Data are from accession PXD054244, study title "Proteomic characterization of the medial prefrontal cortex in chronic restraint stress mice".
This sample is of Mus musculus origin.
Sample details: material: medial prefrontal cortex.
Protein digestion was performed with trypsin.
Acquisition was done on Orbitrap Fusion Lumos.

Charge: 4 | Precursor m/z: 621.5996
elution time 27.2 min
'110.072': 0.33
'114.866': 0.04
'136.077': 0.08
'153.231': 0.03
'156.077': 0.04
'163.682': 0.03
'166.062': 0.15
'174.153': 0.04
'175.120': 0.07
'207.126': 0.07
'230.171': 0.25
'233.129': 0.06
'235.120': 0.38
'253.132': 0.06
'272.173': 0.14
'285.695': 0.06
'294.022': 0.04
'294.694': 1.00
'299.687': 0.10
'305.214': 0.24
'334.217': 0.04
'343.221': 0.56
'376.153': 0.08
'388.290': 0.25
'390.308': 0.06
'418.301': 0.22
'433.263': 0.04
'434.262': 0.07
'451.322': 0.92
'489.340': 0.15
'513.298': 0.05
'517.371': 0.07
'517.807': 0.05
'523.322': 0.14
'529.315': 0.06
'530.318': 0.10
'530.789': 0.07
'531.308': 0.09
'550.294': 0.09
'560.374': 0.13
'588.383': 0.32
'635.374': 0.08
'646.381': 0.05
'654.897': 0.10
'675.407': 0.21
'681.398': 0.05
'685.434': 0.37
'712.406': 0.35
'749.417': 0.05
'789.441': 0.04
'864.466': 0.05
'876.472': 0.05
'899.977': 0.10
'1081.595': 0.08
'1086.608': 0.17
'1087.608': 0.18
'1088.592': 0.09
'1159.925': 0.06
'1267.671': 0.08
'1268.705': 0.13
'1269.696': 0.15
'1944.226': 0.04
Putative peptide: (tmtpro)-LAADNSK(tmtpro)DPYDPHK(tmtpro) - 0.99
Elemental formula: C92[13C]21H178N22[15N]6O33; Mass error: +2.2 ppm; Explained intensity: 65%; Bonds covered: 11 of 13; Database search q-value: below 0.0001; Source protein: Interferon regulatory factor 3 (Irf3, P70671); Protein's organism: Mus musculus; Observed mass: 2482.369 Da; Order taken from the database: P9-D11
Fragment ions:
| m/z | ion |
|---|---|
| 294.694 | y2(2+) |
| 451.322 | y1 |
| 343.221 | y3(2+) |
| 235.120 | int. PH |
| 685.434 | y3 |
| 712.406 | b8(2+) |
| 110.072 | immonium H |
| 588.383 | y2 |
| 305.214 | cleaved tag |
| 418.301 | b1 |
| 675.407 | b4 |
| 489.340 | b2 |
| 560.374 | b3 |
| 654.897 | b7(2+) |
| 899.977 | b11(2+) |
| 376.153 | int. DPY |
| 635.374 | int. SK(tmtpro)D |
| 136.077 | immonium Y |
| 530.789 | y6(2+) |
| 207.126 | int. PH-28 |
| 390.308 | a1 |
| 749.417 | int. DNSK(tmtpro) |
| 646.381 | b7-17(2+) |
| 876.472 | b6 |
| 789.441 | b5 |